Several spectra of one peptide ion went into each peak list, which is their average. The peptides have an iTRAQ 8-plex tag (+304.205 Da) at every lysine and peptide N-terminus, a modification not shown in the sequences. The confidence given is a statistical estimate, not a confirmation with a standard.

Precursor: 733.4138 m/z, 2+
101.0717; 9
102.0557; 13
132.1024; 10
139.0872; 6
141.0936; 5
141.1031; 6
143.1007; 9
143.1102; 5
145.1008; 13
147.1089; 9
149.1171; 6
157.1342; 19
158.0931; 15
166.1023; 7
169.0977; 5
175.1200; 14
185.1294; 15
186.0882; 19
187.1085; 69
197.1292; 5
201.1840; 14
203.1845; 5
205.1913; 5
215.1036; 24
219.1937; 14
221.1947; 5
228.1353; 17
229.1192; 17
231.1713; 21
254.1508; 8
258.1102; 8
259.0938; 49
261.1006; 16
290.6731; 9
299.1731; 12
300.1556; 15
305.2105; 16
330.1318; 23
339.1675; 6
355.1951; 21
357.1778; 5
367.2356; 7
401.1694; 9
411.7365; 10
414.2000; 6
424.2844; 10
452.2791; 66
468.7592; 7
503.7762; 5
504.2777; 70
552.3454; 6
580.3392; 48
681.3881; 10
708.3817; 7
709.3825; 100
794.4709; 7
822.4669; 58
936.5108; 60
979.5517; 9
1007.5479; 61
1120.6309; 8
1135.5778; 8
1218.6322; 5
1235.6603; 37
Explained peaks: 101.0717 = Imm-Q, 102.0557 = Imm-E, 132.1024 = y1, 157.1342 = AI-CO internal, 158.0931 = NA-CO internal, 185.1294 = AI internal, 186.0882 = NA internal, 187.1085 = DV-CO internal, 215.1036 = DV internal, 228.1353 = LN internal, 229.1192 = ID internal, 231.1713 = y2, 258.1102 = QE internal, 299.1731 = LNA internal, 300.1556 = AID internal, 305.2105 = cleaved tag, 339.1675 = ELN-H2O internal, 357.1778 = ELN internal, 414.2000 = NAID internal, 424.2844 = a1, 452.2791 = b1, 552.3454 = a2, 580.3392 = b2, 681.3881 = a3, 709.3825 = b3, 794.4709 = a4, 822.4669 = b4, 936.5108 = b5, 979.5517 = a6, 1007.5479 = b6, 1120.6309 = b7, 1218.6322 = b8-NH3, 1235.6603 = b8
Putative peptide: FQELNAIDVL
ID confidence: near certain, 99%
Close rivals: nothing close
Elemental formula: C60[13C]7H108N15[15N]O20
Theoretical neutral mass: 1464.8131 Da
Share of listed intensity explained: 68%
Bond coverage: 9 of 9
Protein: Fructose-bisphosphate aldolase class 2 (fbaA, P0AB71)
Location: 350-359
Taxon: Escherichia coli

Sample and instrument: The sample derives from Escherichia coli. Tandem mass spectra were obtained by HCD.